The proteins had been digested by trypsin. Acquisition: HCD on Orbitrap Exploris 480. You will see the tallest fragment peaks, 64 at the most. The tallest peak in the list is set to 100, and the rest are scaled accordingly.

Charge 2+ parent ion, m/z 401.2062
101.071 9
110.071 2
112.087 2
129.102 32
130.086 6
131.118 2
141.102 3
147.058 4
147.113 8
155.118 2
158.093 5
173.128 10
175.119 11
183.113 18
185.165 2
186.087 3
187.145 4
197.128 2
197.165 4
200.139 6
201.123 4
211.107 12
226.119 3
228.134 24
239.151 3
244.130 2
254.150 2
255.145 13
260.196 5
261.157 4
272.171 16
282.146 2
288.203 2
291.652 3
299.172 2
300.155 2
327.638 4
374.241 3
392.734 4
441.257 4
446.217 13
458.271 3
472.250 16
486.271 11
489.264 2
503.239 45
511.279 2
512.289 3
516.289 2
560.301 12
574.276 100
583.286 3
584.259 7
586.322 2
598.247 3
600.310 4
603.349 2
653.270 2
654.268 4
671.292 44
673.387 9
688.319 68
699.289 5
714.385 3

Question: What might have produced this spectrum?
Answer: LNAGC[Propionamide]PR
Match confidence: highly likely, 90%

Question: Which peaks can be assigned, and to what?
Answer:
112.087: imm(R-17)
158.093: y1-17
175.119: y1
186.087: int. NA
200.139: a2
211.107: b2-17
228.134: b2
255.145: y2-17
272.171: y2
282.146: b3-17
299.172: b3
446.217: y3
503.239: y4
574.276: y5
671.292: y6-17
688.319: y6